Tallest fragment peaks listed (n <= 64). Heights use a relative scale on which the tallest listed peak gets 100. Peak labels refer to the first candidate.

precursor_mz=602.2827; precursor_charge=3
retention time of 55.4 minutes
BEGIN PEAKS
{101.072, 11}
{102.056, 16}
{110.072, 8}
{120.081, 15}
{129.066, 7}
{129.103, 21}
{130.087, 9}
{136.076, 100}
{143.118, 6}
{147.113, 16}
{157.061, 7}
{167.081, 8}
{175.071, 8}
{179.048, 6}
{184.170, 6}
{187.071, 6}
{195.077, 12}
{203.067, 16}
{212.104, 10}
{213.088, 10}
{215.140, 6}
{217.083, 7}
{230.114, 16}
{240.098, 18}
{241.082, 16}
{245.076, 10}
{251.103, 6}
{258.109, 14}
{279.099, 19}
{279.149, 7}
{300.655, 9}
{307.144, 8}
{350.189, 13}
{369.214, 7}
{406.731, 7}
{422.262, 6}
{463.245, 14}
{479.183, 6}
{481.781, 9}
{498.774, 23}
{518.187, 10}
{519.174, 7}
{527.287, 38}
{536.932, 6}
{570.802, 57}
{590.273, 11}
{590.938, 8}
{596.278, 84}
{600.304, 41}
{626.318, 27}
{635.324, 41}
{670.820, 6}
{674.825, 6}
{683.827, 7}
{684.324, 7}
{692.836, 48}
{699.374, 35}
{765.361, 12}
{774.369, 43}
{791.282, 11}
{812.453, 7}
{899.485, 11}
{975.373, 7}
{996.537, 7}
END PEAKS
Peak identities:
101.072: a1+
102.056: imm(E)
110.072: imm(H)
136.076: imm(Y)
179.048: y1+
217.083: ES internal
230.114: a2+
240.098: b2-H2O+
241.082: b2-NH3+
245.076: DE internal
251.103: YD-CO internal
258.109: b2+
279.099: YD internal
300.655: y4++
307.144: y2+
350.189: y5++
406.731: y6++
422.262: HRK internal
463.245: y3+
498.774: y8++
518.187: b4-H2O+
519.174: b4-NH3+
527.287: y9++
570.802: y10++
596.278: precursor-H2O+++
600.304: y4+
626.318: y11-H2O++
635.324: y11++
683.827: y12-H2O++
684.324: y12-NH3++
692.836: y12++
699.374: y5+
765.361: y13-H2O++
774.369: y13++
791.282: b7-H2O+
812.453: y6+
899.485: y7+
975.373: b9-H2O+
996.537: y8+
Assignment: QEYDESGPSIVHRKC[+57.0215]
Posterior probability: 0.99
Mods: carbamidomethylation on C15 | Molecular formula: C75H117N23O27S | Calculated monoisotopic mass: 1803.8210 Da | Neutral mass: 1803.826 Da | Order not shown by the fragments: Q1-E2

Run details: Species sampled: Homo sapiens. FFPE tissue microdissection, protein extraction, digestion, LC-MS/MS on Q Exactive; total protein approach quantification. Sample conditions: material: colorectal tissue, microdissected cells (FFPE); clinical group: cancer. Fragmentation | HCD.